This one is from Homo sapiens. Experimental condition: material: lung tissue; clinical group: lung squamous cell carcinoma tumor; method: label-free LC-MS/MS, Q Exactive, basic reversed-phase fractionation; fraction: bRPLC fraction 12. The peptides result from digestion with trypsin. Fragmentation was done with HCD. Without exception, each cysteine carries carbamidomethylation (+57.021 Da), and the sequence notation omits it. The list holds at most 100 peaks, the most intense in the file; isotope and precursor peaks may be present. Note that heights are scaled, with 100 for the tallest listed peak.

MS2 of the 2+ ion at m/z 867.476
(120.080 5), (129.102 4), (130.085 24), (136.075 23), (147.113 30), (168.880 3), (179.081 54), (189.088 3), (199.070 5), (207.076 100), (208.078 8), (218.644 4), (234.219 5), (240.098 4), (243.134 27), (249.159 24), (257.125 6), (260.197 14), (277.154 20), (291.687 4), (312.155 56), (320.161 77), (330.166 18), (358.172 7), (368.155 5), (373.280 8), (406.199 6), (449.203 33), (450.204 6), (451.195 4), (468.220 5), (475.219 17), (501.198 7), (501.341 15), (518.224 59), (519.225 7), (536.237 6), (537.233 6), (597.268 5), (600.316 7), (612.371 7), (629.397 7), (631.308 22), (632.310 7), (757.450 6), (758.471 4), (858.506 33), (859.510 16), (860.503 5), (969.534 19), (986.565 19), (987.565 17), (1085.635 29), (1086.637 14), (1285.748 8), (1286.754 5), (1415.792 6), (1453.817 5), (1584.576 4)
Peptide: [Carbamyl]-YLESLVQTQQQLIK
Conf.: firm
Modifications: carbamylation on the N-terminus | Matched intensity: 83% | Bond coverage: 13 of 13 | From protein: Sorting nexin-2 (SNX2, O60749) | Organism: Homo sapiens | Observed mass: 1732.937 Da
Ions assigned:
m/z 207.076: b1
m/z 320.161: b2
m/z 518.224: b4-H2O
m/z 312.155: internal LES-H2O
m/z 179.081: a1
m/z 858.506: y7
m/z 449.203: b3
m/z 147.113: y1
m/z 1085.635: y9
m/z 243.134: internal LE
m/z 130.085: y1-NH3
m/z 136.075: Y immonium
m/z 631.308: b5-H2O
m/z 969.534: y8-NH3
m/z 986.565: y8
m/z 330.166: internal LES
m/z 987.565: y8 M+1
m/z 859.510: y7 M+1
m/z 501.341: y4
m/z 1086.637: y9 M+1
m/z 260.197: y2
m/z 208.078: b1 M+1
m/z 373.280: y3
m/z 1285.748: y11
m/z 632.310: b5-H2O M+1
m/z 519.225: b4-H2O M+1
m/z 612.371: y5-NH3
m/z 358.172: internal QTQ
m/z 629.397: y5
m/z 450.204: b3 M+1
m/z 257.125: internal QQ
m/z 757.450: y6
m/z 536.237: b4
m/z 1286.754: y11 M+1
m/z 129.102: y1-H2O